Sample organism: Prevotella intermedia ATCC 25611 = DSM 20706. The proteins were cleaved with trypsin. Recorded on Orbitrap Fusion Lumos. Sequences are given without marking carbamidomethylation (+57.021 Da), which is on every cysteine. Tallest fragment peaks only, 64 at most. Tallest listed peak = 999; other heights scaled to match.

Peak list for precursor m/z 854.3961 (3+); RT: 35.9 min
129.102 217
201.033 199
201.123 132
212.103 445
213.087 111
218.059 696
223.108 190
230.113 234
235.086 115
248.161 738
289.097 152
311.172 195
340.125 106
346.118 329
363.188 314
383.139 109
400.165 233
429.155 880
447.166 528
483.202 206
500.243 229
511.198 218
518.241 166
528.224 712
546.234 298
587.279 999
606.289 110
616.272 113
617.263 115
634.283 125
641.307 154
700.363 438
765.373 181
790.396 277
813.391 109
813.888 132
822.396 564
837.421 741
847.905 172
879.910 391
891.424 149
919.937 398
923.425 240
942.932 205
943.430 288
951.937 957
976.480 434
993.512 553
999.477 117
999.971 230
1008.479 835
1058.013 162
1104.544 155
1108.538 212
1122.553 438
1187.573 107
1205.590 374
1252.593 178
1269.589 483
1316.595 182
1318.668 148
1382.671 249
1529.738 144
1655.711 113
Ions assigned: 129.102 (y1-H2O), 201.123 (internal TV), 212.103 (internal QT-H2O), 218.059 (b2), 230.113 (internal QT), 248.161 (y2), 289.097 (internal CQ), 340.125 (internal SHD), 346.118 (b3), 363.188 (y3), 429.155 (b4-H2O), 447.166 (b4), 500.243 (y4), 518.241 (a5), 528.224 (b5-H2O), 546.234 (b5), 587.279 (y5), 641.307 (b6-H2O), 700.363 (y6), 765.373 (y13²⁺), 790.396 (y14-CH4SO²⁺), 813.391 (y14-H2O²⁺), 813.888 (y14-NH3²⁺), 822.396 (y14²⁺), 837.421 (y7), 847.905 (y15-CH4SO²⁺), 879.910 (y15²⁺), 891.424 (y16-CH4SO²⁺), 919.937 (y17-CH4SO²⁺), 923.425 (y16²⁺), 942.932 (y17-H2O²⁺), 943.430 (y17-NH3²⁺), 951.937 (y17²⁺), 976.480 (y9-NH3), 993.512 (y9), 999.477 (y18-H2O²⁺), 999.971 (y18-NH3²⁺), 1008.479 (y18²⁺), 1058.013 (y19²⁺), 1104.544 (y10-H2O), 1108.538 (y20²⁺), 1122.553 (y10), 1205.590 (y11-CH4SO), 1269.589 (y11), 1318.668 (y12-CH4SO), 1382.671 (y12), 1529.738 (y13)
Matches: {"GCQTVIGSDNFLM(+15.99)EGVHISHDTK": 0.99}
Modified residues: oxidation on M13
Chemical formula: C107H169N31O38S2
Precursor error: -0.8 ppm
Matched intensity: 87%
Bonds covered: 19 of 22
Residues whose order the peaks leave open: G1-C2, G15-V16, T22-K23